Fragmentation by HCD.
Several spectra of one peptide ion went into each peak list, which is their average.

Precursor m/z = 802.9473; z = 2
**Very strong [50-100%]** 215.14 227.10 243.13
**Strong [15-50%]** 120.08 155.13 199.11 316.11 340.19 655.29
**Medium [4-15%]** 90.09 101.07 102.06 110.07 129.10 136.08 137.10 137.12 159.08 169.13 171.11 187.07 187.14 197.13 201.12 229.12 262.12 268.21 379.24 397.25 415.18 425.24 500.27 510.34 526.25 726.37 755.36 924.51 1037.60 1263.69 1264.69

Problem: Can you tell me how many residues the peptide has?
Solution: The peptide has 14 residues.

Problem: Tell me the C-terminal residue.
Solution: K, that is, lysine.

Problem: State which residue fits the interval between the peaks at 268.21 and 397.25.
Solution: Gap: 129.04 | Match: glutamate (E) | Residue mass: 129.04

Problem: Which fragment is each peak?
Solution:
  155.13 y1 +K[Label:13C(6)15N(2)]
  268.21 y2 +I
  397.25 y3 +E
  510.34 y4 +I
  924.51 y8
  1037.60 y9 +I
  1263.69 y11 +PE
  243.13 b2 +IE
  137.12 y1-H2O
  379.24 y3-H2O
  425.24 y7-H2O²⁺
  215.14 a2
  159.08 internal GE-CO
  169.13 internal VP-CO
  171.11 internal IG
  187.07 internal GE
  197.13 internal VP
  199.11 internal PE-CO
  201.12 internal EV-CO
  227.10 internal PE
  229.12 internal EV
  316.11 internal GEE
  340.19 internal PEI
  415.18 internal GEEV
  526.25 internal PEIGE
  655.29 internal PEIGEE
  102.06 immonium E
  1264.69 y11 13C

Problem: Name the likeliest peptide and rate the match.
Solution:
1. IEVPEIGEEVIEIK[Label:13C(6)15N(2)] [99%]

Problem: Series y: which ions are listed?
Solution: y1, y2, y3, y4, y8, y9 and y11.